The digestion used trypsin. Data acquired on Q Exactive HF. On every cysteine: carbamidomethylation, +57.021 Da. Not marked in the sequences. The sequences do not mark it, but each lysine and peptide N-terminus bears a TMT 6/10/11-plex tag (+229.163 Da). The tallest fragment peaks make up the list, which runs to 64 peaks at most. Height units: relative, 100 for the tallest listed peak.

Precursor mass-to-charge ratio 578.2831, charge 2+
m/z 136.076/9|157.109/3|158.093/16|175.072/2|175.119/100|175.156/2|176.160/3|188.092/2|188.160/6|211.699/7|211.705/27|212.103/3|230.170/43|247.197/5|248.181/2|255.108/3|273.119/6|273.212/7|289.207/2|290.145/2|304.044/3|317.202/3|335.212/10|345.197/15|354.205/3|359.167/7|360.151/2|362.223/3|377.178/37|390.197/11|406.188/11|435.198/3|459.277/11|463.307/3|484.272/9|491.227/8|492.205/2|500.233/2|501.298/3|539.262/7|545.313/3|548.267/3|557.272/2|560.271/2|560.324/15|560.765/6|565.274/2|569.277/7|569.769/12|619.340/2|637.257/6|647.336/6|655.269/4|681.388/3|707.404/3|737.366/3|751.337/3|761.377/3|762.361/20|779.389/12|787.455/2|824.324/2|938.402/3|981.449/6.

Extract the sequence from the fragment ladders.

The precursor at m/z 578.2831, charge 2+, has a neutral mass of 1154.552 Da.

y ladder from the C-terminus, baseline water + proton = 19.018:
y1 175.119: +156.101 = R
y2 290.145: +115.026 = D
y3 377.178: +87.033 = S
y4 492.205: +115.027 = D
y5 655.269: +163.064 = Y
What is left from the last y ion to MH+: 500.29 = a gap that may be D + R, after taking off the terminal +229.16 (this step gives no order)

b ladder as read from the N-terminus, with a proton (1.007) as the base:
b1 345.197: +344.190 = D with the terminal +229.16
b2 501.298: +156.101 = R
b4 779.389: +278.091 = a gap that may be D + Y, or F + M, or M + M(+15.99) (this step gives no order)
b6 981.449: +202.060 = a gap that may be A + M, or D + S (this step gives no order)
MH+ minus water minus the last b ion: 156.10 = R

Spectrum assigned to DRYDSDR (calc. 1154.552 Da).

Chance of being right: 0.99
Peak identities:
y1+	175.119
y2+	290.145
y3+	377.178
y4+	492.205
y5+	655.269
y6++	406.188
b1+	345.197
b2+	501.298
b4+	779.389
b4++	390.197
b6+	981.449
b6++	491.227
y1-H2O+	157.109
y1-NH3+	158.093
y2-NH3+	273.119
y3-H2O+	359.167
y3-NH3+	360.151
y5-H2O+	637.257
b2-NH3+	484.272
b3-NH3+	647.336
b4-H2O+	761.377
b4-NH3+	762.361
a1+	317.202
prec-H2O++	569.277
prec-NH3++	569.769
int RYD	435.198
immonium Y	136.076
intact tag	230.170